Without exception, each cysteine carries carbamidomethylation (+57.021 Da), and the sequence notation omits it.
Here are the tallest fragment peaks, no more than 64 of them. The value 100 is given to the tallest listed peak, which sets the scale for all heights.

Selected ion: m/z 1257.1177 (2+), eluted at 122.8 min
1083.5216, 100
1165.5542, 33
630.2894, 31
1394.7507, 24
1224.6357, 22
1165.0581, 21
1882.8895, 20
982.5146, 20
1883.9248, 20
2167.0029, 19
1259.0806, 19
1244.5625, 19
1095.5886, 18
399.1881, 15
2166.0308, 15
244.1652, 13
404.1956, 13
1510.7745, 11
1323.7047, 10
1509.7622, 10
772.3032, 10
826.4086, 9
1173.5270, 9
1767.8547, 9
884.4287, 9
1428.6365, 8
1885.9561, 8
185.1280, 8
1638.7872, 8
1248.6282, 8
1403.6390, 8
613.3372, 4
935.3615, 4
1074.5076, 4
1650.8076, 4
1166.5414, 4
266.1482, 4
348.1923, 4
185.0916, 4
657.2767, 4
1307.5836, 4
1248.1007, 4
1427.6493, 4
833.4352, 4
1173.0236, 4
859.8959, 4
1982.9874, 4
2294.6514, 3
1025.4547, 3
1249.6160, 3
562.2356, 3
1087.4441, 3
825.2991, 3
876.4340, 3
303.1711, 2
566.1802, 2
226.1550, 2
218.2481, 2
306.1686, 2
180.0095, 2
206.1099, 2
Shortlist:
#1 ALYPSVDEEDAVEIRPVPECPK	0.99
Mods: only the fixed ones
Elemental formula: C110H173N27O38S
Bond coverage: 14 of 21
Protein: Dedicator of cytokinesis protein 8 (DOCK8, Q8NF50)
Protein positions: 240-261
Annotated peaks: 244.17 [y2]; 404.20 [y3]; 630.29 [y5]; 826.41 [y7]; 982.51 [y8]; 1095.59 [y9]; 1224.64 [y10]; 1323.70 [y11]; 1394.75 [y12]; 1509.76 [y13]; 1767.85 [y15]; 884.43 [y15^2]; 1882.89 [y16]; 2166.03 [y19]; 1083.52 [y19^2]; 1165.06 [y20^2]; 185.13 [b2]; 348.19 [b3]; 1883.92 [b17]; 226.16 [y2-H2O]; 1074.51 [y19-H2O^2]; 613.34 [b6-H2O]; 1248.10 [prec-H2O^2]; 185.09 [internal PS]; 399.19 [internal PSVD]; 1165.55 [y20^2+i]; 1510.77 [y13+i]

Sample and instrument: The sample was obtained from Homo sapiens. Sample conditions: material: peripheral blood mononuclear cell nuclear extract; treatment: none (nuclear proteome); extract: nuclear extract, FASP digest; method: label-free, SAX fractionation; fraction: SAX pH 3. Fragmentation mode: HCD.